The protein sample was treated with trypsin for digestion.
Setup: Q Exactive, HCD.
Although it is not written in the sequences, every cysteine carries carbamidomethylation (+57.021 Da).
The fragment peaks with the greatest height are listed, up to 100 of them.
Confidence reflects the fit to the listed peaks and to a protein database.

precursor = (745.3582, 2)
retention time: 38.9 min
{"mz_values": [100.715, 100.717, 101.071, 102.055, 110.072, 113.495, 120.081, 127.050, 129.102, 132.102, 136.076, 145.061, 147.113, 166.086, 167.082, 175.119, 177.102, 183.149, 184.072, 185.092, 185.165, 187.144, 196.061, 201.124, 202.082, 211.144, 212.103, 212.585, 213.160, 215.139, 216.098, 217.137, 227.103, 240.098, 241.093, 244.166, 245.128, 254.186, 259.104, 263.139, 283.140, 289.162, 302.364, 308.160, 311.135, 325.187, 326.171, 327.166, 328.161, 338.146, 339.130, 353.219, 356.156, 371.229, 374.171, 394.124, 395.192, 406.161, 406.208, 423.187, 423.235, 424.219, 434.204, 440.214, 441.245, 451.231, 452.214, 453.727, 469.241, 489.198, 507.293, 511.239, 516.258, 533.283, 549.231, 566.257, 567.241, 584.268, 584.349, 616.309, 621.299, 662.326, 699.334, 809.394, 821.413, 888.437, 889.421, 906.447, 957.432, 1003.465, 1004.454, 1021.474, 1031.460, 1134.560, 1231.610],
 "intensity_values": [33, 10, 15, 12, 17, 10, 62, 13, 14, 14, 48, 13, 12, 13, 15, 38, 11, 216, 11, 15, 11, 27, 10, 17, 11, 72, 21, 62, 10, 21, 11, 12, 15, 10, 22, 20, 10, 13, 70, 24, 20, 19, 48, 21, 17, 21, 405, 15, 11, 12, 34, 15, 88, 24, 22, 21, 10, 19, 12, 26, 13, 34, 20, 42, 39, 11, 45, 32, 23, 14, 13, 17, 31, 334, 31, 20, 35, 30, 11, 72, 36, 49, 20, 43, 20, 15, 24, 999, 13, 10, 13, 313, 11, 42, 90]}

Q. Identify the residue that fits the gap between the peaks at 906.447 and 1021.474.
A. A difference of 115.027 is observed; it matches aspartate (D), residue mass 115.027.

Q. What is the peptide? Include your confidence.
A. GSNPIDPFEPFNR (99%)

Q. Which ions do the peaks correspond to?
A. imm(E) 102.055; imm(F) 120.081; b2-H2O 127.050; b2 145.061; y1 175.119; int(PI-CO) 183.149; int(SN-H2O) 184.072; int(SN) 202.082; int(PI) 211.144; int(NP) 212.103; int(EP) 227.103; b3-H2O 241.093; int(PF) 245.128; b3 259.104; y2 289.162; int(NPI) 325.187; int(PID) 326.171; a4 328.161; b4-H2O 338.146; b4-NH3 339.130; b4 356.156; int(PFE) 374.171; int(NPID) 440.214; a5 441.245; b5-H2O 451.231; b5-NH3 452.214; y7++ 453.727; b5 469.241; int(DPFE) 489.198; y8++ 511.239; y4-NH3 516.258; y4 533.283; b6-H2O 566.257; b6-NH3 567.241; b6 584.268; y10++ 616.309; y5 662.326; int(PIDPFE) 699.334; y6 809.394; y7-H2O 888.437; y7-NH3 889.421; y7 906.447; b9 957.432; y8-H2O 1003.465; y8-NH3 1004.454; y8 1021.474; y9 1134.560; y10 1231.610

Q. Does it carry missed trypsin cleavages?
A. Missed sites: 0.

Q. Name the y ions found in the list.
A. y1, y2, y4, y5, y6, y7, y8, y9 and y10.